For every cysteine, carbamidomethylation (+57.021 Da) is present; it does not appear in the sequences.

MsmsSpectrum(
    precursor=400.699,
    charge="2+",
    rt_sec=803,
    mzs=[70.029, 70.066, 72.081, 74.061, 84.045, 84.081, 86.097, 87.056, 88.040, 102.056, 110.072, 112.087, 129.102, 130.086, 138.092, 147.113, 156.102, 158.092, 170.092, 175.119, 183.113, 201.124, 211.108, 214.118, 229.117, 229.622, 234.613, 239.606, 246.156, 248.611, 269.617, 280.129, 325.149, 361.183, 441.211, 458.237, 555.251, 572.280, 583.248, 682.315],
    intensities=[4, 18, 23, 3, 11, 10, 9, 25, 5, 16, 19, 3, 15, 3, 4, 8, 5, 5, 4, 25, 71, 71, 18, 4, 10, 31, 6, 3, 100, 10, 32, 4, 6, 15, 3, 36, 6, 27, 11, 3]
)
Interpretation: EVNPDAR
Confidence: almost certain
Molecular formula: C32H53N11O13
Calculated monoisotopic mass: 799.3824 Da
Matched intensity: 66%
Neutral mass: 799.383 Da
Identified fragments:
ion	m/z
imm P	70.066
imm V	72.081
imm E-H2O	84.045
imm N	87.056
imm D	88.040
a1	102.056
imm R-NH3	112.087
y1-NH3	158.092
y1	175.119
a2	201.124
b2-H2O	211.108
internal VN	214.118
b2	229.117
y4^2	229.622
y2	246.156
b3-H2O	325.149
y3	361.183
y4-NH3	441.211
y4	458.237
y5	572.280

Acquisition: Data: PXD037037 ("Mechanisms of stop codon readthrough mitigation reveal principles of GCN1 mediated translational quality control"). Species in the dataset: Caenorhabditis elegans and Homo sapiens. The enzyme used for digestion was trypsin. Spectra from Q Exactive HF, fragmentation method HCD.